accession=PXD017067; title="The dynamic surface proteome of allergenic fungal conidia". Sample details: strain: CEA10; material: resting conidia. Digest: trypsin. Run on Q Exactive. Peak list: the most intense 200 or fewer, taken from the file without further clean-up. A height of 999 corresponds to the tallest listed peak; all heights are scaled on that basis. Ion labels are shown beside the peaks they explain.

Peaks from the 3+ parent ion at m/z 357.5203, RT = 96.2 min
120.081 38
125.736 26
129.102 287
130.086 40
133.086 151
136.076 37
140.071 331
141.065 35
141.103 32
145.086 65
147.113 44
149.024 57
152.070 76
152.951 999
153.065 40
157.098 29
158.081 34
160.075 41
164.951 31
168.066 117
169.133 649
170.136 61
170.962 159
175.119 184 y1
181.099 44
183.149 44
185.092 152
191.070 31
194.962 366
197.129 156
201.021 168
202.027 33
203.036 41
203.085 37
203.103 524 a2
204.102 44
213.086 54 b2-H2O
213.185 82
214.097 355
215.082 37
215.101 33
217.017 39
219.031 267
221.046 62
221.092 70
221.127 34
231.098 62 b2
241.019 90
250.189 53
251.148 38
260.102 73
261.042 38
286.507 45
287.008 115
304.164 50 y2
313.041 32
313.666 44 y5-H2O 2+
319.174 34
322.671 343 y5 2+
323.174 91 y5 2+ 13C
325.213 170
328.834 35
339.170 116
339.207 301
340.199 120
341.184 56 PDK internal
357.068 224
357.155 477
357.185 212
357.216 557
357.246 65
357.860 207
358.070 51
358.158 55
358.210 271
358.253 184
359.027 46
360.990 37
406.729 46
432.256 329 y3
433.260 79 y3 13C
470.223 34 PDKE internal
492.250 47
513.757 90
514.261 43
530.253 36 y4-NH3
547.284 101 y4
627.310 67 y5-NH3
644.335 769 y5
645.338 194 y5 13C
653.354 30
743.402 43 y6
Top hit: TEPVPDKER - high
Calculated monoisotopic mass: 1069.5404 Da
Mass error: -1.2 ppm
Intensity explained: 25%
Bond coverage: 7 of 8
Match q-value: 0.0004
Observed mass: 1069.539 Da